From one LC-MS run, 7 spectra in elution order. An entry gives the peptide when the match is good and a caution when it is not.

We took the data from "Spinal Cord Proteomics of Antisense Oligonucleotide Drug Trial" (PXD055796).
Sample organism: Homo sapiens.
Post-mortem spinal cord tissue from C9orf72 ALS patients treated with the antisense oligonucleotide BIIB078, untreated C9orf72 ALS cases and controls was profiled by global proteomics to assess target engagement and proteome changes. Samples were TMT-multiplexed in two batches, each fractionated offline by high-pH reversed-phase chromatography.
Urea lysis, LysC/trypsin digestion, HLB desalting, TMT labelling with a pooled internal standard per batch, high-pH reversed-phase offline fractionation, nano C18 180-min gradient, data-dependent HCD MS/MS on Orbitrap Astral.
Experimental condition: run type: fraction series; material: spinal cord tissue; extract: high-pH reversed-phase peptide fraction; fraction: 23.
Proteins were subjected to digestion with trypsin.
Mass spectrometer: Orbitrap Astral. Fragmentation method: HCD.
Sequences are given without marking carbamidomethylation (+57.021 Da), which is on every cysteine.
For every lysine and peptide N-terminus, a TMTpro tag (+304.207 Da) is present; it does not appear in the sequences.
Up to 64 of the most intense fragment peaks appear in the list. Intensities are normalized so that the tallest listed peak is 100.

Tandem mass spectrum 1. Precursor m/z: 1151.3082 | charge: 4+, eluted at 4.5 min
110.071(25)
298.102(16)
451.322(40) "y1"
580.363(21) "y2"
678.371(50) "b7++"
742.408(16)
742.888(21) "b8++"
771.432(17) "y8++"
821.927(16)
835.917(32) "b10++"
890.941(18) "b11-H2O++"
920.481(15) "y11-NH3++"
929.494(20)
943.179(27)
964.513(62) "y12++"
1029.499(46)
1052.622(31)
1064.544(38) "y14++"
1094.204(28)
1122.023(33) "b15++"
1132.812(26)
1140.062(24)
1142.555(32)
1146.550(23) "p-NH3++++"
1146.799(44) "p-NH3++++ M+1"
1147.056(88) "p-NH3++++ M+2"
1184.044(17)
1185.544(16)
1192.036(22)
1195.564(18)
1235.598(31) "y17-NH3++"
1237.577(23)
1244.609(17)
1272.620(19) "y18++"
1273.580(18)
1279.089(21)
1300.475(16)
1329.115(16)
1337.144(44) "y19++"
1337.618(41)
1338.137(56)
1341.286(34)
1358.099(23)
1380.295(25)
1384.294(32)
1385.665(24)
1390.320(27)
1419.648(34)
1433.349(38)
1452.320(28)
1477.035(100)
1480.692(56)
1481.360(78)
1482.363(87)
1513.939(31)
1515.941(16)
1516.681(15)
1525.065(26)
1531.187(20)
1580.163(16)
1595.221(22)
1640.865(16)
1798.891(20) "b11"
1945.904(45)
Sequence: EGSSEKEEGEQEEGETEAEAEGEEAEAKEEK as its M+2 isotope
Estimated probability: 0.90
Lower-ranked matches: none found
Calculated monoisotopic mass: 4599.2101 Da | Explained intensity: 31%

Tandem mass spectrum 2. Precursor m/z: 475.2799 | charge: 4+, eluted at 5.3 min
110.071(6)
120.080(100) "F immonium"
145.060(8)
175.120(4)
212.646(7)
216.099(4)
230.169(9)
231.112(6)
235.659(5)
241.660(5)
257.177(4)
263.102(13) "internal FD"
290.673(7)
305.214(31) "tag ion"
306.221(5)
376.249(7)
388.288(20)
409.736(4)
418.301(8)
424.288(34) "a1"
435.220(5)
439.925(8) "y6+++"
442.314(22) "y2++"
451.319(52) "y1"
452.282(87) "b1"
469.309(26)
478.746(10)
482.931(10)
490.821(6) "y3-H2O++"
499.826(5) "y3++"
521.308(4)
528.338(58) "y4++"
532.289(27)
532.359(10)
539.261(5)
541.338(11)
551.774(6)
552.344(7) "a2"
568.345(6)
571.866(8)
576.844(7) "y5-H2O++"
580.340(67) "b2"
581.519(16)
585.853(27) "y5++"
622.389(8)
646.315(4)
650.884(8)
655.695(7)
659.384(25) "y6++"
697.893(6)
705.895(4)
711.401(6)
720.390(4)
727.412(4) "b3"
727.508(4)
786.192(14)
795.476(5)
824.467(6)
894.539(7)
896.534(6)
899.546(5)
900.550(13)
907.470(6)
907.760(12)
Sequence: FQFDGDKK as its M+1 isotope
Estimated probability: 0.99
Lower-ranked matches: none found
Calculated monoisotopic mass: 1896.0927 Da | Explained intensity: 59%

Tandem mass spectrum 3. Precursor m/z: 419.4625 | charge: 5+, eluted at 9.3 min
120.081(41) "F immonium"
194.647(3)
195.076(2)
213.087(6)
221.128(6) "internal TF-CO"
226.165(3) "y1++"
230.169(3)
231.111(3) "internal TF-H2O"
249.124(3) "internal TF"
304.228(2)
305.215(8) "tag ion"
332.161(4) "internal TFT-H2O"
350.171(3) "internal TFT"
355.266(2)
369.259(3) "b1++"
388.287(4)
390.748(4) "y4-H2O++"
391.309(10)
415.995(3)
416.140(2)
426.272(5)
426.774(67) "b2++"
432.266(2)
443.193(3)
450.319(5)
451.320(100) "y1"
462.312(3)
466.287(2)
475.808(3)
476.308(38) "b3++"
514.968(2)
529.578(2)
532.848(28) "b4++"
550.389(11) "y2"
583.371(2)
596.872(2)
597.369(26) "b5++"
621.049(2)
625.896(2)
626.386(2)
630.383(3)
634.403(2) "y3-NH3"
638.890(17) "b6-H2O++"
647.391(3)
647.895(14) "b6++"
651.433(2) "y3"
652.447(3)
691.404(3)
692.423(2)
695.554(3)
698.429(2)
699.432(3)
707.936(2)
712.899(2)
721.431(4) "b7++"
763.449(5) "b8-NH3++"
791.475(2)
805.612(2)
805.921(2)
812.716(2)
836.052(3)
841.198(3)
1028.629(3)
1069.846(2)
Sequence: KDVLETFTVK as its M+1 isotope
Estimated probability: 0.99
Lower-ranked matches: none found
Calculated monoisotopic mass: 2091.2761 Da | Explained intensity: 77%

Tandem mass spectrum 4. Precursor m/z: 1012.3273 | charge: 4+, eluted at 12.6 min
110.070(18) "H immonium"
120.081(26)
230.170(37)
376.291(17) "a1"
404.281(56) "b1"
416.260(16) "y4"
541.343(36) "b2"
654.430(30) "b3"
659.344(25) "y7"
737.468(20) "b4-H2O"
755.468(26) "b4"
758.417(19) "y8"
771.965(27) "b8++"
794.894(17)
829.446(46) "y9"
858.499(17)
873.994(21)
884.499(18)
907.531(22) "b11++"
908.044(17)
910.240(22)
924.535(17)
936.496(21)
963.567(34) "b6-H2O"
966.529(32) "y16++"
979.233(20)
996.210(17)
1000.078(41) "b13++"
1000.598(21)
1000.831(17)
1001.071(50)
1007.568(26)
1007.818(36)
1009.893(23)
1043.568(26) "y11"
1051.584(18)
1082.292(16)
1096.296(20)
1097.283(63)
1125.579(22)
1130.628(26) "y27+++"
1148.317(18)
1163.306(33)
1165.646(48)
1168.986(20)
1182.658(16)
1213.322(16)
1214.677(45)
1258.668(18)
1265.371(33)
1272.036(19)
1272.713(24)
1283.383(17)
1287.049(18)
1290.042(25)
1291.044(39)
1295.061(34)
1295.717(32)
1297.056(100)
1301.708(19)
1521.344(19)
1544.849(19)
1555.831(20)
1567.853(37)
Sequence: VHLTPEEKTAVNALWGKVNVDAVGGEALGR as its M+3 isotope
Estimated probability: 0.90
Lower-ranked matches: none found
Calculated monoisotopic mass: 4042.2785 Da | Explained intensity: 30%

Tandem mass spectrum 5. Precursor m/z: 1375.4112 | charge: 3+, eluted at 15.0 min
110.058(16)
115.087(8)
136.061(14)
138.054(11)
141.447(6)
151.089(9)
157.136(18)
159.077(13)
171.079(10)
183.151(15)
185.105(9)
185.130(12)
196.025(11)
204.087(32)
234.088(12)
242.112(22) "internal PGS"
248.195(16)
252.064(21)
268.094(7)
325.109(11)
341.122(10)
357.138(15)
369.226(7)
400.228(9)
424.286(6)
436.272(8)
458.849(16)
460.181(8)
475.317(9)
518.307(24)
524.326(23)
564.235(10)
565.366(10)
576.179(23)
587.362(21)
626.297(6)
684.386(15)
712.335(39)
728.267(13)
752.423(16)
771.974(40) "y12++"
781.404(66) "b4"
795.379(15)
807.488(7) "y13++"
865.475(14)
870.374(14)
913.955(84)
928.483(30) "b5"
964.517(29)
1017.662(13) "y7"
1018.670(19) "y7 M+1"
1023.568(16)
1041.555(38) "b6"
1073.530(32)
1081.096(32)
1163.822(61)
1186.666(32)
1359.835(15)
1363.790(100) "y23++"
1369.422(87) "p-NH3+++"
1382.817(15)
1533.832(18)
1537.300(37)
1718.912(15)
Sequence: DVFDFIPGSDQLNVISCQGLAPSQGRPGLSLVK as its M+1 isotope
Estimated probability: 0.60
Lower-ranked matches: none found

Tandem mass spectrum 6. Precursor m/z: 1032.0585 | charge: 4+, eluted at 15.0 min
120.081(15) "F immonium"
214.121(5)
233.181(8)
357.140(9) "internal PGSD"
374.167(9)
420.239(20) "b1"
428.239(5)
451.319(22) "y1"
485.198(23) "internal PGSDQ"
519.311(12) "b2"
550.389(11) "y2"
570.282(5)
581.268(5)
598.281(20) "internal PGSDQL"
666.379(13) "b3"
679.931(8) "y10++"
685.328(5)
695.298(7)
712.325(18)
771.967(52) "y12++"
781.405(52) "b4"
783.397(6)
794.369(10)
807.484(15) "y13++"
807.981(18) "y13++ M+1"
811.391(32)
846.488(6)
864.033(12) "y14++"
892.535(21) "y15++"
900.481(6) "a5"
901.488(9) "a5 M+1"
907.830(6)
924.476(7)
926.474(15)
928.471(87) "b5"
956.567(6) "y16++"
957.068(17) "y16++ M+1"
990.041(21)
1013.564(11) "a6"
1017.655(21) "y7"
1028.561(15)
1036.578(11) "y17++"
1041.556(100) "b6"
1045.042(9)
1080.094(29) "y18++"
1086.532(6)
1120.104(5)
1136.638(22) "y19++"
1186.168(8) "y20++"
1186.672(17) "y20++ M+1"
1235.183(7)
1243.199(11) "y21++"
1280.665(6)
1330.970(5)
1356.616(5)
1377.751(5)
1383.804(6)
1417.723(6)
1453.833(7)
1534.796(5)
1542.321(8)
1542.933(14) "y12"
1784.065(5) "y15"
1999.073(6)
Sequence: DVFDFIPGSDQLNVISCQGLAPSQGRPGLSLVK as its M+2 isotope
Estimated probability: 0.99
Lower-ranked matches: none found
Calculated monoisotopic mass: 4122.2069 Da | Explained intensity: 72%

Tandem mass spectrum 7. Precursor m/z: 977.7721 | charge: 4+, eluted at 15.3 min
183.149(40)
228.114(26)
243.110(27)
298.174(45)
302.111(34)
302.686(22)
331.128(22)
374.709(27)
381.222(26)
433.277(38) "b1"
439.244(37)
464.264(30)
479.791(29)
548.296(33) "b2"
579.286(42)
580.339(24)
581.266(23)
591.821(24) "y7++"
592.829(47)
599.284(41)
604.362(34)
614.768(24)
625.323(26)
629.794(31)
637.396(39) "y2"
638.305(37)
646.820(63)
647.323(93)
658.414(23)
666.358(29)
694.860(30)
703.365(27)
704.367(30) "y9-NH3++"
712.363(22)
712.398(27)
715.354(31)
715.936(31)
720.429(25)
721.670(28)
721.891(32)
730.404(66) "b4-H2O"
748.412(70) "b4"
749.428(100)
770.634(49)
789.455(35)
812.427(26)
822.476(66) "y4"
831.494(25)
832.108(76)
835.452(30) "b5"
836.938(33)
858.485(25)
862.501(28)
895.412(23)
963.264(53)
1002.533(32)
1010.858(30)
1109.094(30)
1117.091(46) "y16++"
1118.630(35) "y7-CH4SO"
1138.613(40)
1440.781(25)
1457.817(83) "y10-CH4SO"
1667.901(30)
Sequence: QDSLSSQNQLGVLPLSWDIPELVNM(ox)GQWK as its M+1 isotope
Estimated probability: 0.80
Lower-ranked matches: none found